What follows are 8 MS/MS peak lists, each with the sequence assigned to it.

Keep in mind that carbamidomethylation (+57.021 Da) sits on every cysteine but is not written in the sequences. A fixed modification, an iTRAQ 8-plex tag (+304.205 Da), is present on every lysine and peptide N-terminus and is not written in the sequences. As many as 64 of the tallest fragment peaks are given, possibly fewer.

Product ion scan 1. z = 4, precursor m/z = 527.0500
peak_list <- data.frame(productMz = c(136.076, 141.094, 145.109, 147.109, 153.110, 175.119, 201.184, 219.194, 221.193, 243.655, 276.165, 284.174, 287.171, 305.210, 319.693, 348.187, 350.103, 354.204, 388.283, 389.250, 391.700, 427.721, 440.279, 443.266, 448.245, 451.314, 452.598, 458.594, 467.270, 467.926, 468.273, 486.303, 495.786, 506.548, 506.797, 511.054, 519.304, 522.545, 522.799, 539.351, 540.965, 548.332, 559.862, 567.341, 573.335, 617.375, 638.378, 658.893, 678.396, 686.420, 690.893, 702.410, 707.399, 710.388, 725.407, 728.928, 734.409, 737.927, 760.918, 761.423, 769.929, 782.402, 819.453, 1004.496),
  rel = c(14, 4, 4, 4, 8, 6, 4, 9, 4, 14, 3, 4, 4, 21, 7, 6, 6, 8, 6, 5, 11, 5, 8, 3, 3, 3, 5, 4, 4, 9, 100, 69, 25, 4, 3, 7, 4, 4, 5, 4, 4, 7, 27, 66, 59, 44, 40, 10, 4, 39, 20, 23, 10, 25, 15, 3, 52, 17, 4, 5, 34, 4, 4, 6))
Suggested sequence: YVASM[Oxidation]DKLSPITR
Confidence: confident, 99%
Runners-up: none in contention
Mods: oxidation on M5
Molecular formula: C79[13C]14H157N23[15N]2O27S
Labelled peaks: 175.12 = y1, 276.17 = y2, 389.25 = y3, 486.30 = y4, 243.66 = y4²⁺, 573.34 = y5, 287.17 = y5²⁺, 686.42 = y6, 559.86 = y7²⁺, 617.38 = y8²⁺, 690.89 = y9²⁺, 734.41 = y10²⁺, 769.93 = y11²⁺, 819.45 = y12²⁺, 468.27 = b1, 567.34 = b2, 638.38 = b3, 725.41 = b4, 710.39 = b7²⁺, 658.89 = y9-CH4SO²⁺, 702.41 = y10-CH4SO²⁺, 737.93 = y11-CH4SO²⁺, 760.92 = y11-H2O²⁺, 761.42 = y11-NH3²⁺, 707.40 = b4-H2O, 440.28 = a1, 539.35 = a2, 511.05 = p-CH4SO⁴⁺, 522.55 = p-H2O⁴⁺, 522.80 = p-NH3⁴⁺, 350.10 = internal SM[Oxidation]D, 548.33 = internal DK, 782.40 = internal SM[Oxidation]DK, 136.08 = imm Y, 305.21 = whole tag

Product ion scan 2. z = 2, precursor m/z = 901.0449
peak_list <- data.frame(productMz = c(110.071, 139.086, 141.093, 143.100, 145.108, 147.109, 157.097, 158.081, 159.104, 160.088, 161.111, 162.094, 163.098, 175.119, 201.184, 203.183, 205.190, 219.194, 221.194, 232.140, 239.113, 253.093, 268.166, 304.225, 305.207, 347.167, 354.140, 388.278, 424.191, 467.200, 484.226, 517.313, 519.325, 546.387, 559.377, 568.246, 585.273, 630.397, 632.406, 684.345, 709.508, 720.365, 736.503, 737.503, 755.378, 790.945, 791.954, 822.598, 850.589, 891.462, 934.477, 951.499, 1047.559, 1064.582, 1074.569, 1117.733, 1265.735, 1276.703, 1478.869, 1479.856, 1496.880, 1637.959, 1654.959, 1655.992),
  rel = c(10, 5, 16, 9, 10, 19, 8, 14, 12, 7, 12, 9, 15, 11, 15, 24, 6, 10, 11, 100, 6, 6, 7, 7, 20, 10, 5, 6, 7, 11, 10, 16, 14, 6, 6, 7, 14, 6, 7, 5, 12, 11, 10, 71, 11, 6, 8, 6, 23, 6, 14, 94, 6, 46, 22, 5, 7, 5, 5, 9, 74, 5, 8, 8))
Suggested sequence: KIPVAVTHDGR
Confidence: confident, 99%
Runners-up: none in contention
Mods: only the fixed ones
Molecular formula: C66[13C]14H137N23[15N]2O21
Labelled peaks: 175.12 = y1, 232.14 = y2, 347.17 = y3, 484.23 = y4, 585.27 = y5, 684.35 = y6, 755.38 = y7, 951.50 = y9, 1064.58 = y10, 850.59 = b2, 559.38 = b5²⁺, 467.20 = y4-NH3, 568.25 = y5-NH3, 934.48 = y9-NH3, 1047.56 = y10-NH3, 822.60 = a2, 239.11 = internal TH, 253.09 = internal HD, 268.17 = internal PVA, 354.14 = internal THD, 110.07 = imm H

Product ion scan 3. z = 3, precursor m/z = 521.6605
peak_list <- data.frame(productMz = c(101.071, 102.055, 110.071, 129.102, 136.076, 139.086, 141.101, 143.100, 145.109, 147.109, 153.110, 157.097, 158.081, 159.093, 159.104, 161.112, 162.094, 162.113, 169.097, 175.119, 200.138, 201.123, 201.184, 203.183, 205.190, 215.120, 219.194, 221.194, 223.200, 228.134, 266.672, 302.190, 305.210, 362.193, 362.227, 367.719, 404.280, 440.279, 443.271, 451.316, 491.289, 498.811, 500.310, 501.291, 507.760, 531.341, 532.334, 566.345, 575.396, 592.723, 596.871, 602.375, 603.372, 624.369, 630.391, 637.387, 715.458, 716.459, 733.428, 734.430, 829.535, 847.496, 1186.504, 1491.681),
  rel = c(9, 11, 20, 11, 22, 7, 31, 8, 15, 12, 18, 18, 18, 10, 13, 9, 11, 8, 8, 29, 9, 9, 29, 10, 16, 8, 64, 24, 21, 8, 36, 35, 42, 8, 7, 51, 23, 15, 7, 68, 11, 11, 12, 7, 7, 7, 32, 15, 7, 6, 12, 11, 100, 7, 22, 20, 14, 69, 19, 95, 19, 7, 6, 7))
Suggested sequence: VQAIIPADK
Confidence: confident, 99%
Runners-up: none in contention
Mods: only the fixed ones
Molecular formula: C57[13C]14H123N17[15N]2O19
Labelled peaks: 451.32 = y1, 566.35 = y2, 637.39 = y3, 734.43 = y4, 367.72 = y4²⁺, 404.28 = b1, 532.33 = b2, 603.37 = b3, 716.46 = b4, 829.54 = b5, 101.07 = imm Q, 305.21 = whole tag

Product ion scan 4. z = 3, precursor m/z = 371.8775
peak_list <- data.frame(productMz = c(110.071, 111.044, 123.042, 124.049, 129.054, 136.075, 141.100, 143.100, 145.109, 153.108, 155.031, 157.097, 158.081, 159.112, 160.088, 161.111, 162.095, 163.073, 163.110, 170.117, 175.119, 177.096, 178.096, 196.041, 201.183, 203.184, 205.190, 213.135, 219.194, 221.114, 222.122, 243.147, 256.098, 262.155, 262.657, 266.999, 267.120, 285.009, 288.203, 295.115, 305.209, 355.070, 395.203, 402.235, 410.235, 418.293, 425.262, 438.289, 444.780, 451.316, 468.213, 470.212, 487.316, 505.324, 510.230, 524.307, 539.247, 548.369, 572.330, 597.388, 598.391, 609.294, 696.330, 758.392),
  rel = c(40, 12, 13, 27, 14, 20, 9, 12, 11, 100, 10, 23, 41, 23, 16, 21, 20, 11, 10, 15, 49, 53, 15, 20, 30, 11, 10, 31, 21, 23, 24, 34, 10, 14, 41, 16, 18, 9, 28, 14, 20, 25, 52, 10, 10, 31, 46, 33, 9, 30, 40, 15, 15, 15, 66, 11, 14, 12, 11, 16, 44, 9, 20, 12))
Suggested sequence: LSVDYGR
Confidence: fairly confident, 95%
Runners-up: none in contention
Mods: only the fixed ones
Molecular formula: C42[13C]7H80N13[15N]O15
Labelled peaks: 175.12 = y1, 395.20 = y3, 510.23 = y4, 609.29 = y5, 696.33 = y6, 418.29 = b1, 505.32 = b2, 487.32 = b2-H2O, 136.08 = imm Y

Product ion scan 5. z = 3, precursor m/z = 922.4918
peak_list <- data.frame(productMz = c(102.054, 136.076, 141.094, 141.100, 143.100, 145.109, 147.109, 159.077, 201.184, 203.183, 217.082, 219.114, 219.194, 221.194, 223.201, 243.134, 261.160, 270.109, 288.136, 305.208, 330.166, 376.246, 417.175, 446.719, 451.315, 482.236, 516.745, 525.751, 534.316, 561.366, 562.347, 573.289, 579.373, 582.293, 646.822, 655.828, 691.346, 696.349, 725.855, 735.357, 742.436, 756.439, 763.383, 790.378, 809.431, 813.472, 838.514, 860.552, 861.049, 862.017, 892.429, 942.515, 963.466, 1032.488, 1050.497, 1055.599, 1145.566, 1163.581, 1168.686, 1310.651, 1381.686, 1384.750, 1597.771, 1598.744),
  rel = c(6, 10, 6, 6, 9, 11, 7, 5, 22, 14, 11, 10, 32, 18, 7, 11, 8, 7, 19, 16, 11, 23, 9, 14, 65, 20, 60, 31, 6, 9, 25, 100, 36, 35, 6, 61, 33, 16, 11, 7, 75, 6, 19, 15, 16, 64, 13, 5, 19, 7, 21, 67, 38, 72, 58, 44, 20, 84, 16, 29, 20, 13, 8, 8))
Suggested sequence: AGTGGDEASLFASELLEAYQK
Confidence: confident, 99%
Runners-up: none in contention
Mods: only the fixed ones
Molecular formula: C108[13C]14H193N29[15N]2O41
Labelled peaks: 451.32 = y1, 579.37 = y2, 742.44 = y3, 813.47 = y4, 942.52 = y5, 1055.60 = y6, 1168.69 = y7, 1384.75 = y9, 376.25 = b1, 534.32 = b3, 763.38 = b6, 892.43 = b7, 963.47 = b8, 1050.50 = b9, 1163.58 = b10, 1310.65 = b11, 1381.69 = b12, 1597.77 = b14, 561.37 = y2-H2O, 562.35 = y2-NH3, 1032.49 = b9-H2O, 1145.57 = b10-H2O, 159.08 = internal GT, 217.08 = internal SE, 219.11 = internal FA, 243.13 = internal EL, 261.16 = internal LF, 330.17 = internal SEL, 102.05 = imm E, 136.08 = imm Y

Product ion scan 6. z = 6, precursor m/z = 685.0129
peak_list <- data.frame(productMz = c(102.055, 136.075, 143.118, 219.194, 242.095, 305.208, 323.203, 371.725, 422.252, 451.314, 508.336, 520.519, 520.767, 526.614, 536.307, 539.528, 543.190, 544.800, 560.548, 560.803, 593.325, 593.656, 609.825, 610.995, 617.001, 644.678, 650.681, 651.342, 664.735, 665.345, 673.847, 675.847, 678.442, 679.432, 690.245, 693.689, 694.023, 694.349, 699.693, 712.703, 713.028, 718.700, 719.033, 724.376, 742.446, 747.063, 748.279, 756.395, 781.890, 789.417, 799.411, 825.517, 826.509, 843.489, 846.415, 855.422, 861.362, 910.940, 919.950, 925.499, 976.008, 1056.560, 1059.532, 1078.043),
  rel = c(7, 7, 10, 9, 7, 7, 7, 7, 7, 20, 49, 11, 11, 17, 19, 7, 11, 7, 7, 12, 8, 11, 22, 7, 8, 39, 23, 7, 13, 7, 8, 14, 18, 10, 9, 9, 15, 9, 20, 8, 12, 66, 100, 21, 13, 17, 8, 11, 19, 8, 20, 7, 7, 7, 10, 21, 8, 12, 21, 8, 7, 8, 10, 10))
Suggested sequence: LTNPDRPLNHDISATM[Oxidation]GIEFDTQM[Oxidation]LDTPHGK
Confidence: confident, 99%
Runners-up: none in contention
Mods: oxidation on M16 and oxidation on M24
Molecular formula: C162[13C]14H282N48[15N]2O58S2
Labelled peaks: 451.31 = y1, 508.34 = y2, 323.20 = y3²⁺, 742.45 = y4, 371.73 = y4²⁺, 843.49 = y5, 422.25 = y5²⁺, 536.31 = y7²⁺, 609.83 = y8²⁺, 673.85 = y9²⁺, 724.38 = y10²⁺, 781.89 = y11²⁺, 855.42 = y12²⁺, 919.95 = y13²⁺, 789.42 = b11²⁺, 526.61 = b11³⁺, 593.33 = b13³⁺, 617.00 = b14³⁺, 650.68 = b15³⁺, 699.69 = b16³⁺, 718.70 = b17³⁺, 756.40 = b18³⁺, 799.41 = b19³⁺, 665.35 = y9-NH3²⁺, 846.42 = y12-H2O²⁺, 910.94 = y13-H2O²⁺, 102.06 = imm E, 593.66 = b13³⁺ isotope, 719.03 = b17³⁺ isotope

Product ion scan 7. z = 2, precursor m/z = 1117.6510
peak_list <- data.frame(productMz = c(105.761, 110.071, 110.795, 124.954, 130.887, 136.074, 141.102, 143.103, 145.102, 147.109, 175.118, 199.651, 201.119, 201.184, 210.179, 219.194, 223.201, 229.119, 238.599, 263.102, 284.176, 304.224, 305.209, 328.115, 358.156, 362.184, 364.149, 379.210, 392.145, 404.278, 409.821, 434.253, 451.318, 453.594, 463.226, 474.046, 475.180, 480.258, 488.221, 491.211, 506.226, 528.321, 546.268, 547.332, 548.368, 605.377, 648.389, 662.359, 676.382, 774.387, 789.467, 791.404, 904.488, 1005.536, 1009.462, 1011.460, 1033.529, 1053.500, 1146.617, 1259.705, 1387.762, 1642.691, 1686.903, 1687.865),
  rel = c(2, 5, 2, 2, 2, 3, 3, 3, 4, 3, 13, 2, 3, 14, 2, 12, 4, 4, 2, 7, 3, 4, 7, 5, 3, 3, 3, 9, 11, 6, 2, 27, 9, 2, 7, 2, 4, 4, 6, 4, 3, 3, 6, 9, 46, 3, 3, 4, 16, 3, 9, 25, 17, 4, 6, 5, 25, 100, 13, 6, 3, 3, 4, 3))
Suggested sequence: ELELDELLQALDPK
Confidence: fairly confident, 90%
Runners-up: none in contention
Mods: only the fixed ones
Molecular formula: C86[13C]14H168N22[15N]2O32
Labelled peaks: 451.32 = y1, 548.37 = y2, 434.25 = b1, 547.33 = b2, 676.38 = b3, 789.47 = b4, 904.49 = b5, 1033.53 = b6, 1146.62 = b7, 1259.71 = b8, 1387.76 = b9, 1686.90 = b12, 648.39 = a3, 1005.54 = a6, 305.21 = whole tag

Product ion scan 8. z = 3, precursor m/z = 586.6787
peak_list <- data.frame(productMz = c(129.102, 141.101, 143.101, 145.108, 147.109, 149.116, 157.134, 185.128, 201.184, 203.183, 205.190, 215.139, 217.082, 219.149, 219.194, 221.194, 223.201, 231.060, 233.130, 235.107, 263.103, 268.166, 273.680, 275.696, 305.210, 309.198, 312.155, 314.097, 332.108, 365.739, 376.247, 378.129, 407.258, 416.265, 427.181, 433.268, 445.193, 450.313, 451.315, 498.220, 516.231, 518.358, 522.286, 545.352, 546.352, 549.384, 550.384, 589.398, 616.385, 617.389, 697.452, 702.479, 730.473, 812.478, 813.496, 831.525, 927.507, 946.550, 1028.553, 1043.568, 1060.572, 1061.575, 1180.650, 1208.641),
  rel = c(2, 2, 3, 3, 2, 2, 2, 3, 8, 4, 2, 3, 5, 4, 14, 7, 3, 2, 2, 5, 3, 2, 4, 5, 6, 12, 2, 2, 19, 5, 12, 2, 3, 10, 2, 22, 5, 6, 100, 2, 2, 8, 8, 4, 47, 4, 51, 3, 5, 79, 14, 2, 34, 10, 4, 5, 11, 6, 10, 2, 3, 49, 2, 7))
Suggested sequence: AGIALTDDFVK
Confidence: confident, 99%
Runners-up: none in contention
Mods: only the fixed ones
Molecular formula: C66[13C]14H132N18[15N]2O23
Labelled peaks: 451.32 = y1, 550.38 = y2, 275.70 = y2²⁺, 697.45 = y3, 812.48 = y4, 927.51 = y5, 1028.55 = y6, 376.25 = b1, 433.27 = b2, 546.35 = b3, 617.39 = b4, 730.47 = b5, 831.53 = b6, 946.55 = b7, 1061.58 = b8, 1208.64 = b9, 1043.57 = b8-H2O, 518.36 = a3, 589.40 = a4, 702.48 = a5, 1180.65 = a9, 157.13 = internal IA-CO, 185.13 = internal IA, 215.14 = internal LT, 217.08 = internal TD, 231.06 = internal DD, 235.11 = internal DF-CO, 263.10 = internal DF, 314.10 = internal TDD-H2O, 332.11 = internal TDD, 378.13 = internal DDF, 445.19 = internal LTDD, 305.21 = whole tag

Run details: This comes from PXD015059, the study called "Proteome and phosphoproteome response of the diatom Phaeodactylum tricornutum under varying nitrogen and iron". Sample species: Phaeodactylum tricornutum. The digestion used trypsin. What were the spectra measured on? LTQ Orbitrap Velos.